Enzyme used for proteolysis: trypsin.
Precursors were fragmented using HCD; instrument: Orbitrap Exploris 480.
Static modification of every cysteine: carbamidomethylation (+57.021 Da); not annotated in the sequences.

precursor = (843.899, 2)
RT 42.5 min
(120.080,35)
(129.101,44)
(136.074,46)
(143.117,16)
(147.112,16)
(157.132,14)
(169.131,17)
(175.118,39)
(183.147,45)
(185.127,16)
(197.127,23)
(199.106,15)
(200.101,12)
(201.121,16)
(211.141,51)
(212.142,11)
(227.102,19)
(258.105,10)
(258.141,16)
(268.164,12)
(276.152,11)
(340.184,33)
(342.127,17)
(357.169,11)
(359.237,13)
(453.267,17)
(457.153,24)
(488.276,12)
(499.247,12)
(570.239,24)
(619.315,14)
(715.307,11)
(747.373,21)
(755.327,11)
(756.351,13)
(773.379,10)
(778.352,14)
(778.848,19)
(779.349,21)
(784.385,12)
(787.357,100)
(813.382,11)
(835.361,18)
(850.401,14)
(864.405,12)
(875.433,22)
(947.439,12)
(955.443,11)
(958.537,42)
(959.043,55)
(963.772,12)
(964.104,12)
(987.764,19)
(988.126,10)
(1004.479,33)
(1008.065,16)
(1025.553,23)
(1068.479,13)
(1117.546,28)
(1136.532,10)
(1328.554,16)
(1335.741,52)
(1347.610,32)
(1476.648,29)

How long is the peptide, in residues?
Peptide length = 14 residues.

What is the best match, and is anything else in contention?
IPEDDLEQQMEALR
Match probability: 0.90

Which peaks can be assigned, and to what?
[(175.118, "y1 +R"), (359.237, "y3 +AL"), (488.276, "y4 +E"), (619.315, "y5 +M"), (747.373, "y6 +Q"), (875.433, "y7 +Q"), (1004.479, "y8 +E"), (1117.546, "y9 +L"), (1347.610, "y11 +DD"), (1476.648, "y12 +E"), (787.357, "y13 2+ +P"), (211.141, "b2 +IP"), (340.184, "b3 +E"), (570.239, "b5 +DD"), (1068.479, "b9"), (1328.554, "b11 +ME"), (778.352, "y13-H2O 2+"), (778.848, "y13-NH3 2+"), (183.147, "a2"), (342.127, "internal PED"), (457.153, "internal PEDD"), (499.247, "internal LEQQ"), (779.349, "y13-NH3 2+ iso1")]

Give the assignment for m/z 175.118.
m/z 175.118 is due to y1, that is, the last residue (R), charge 1+.